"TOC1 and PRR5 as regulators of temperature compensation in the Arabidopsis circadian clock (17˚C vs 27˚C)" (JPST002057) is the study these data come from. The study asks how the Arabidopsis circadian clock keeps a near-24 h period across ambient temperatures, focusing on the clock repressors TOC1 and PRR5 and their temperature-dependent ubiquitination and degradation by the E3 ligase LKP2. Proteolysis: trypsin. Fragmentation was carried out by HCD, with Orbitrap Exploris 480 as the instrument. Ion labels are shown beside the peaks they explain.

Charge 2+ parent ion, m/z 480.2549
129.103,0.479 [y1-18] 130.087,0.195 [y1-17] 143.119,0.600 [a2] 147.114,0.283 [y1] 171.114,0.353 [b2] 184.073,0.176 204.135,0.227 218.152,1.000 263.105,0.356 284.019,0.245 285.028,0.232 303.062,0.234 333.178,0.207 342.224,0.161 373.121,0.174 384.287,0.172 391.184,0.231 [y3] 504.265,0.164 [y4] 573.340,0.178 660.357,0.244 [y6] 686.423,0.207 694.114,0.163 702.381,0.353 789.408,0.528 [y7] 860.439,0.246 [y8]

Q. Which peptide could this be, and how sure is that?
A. VAEGVLDEK [high]

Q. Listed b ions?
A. b2.

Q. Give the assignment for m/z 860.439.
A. The peak at m/z 860.439 belongs to y8, i.e. the last 8 residues (AEGVLDEK), charge 1+.

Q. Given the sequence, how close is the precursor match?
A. The theoretical value, m/z 480.2558, yields a relative error of -2.0 ppm.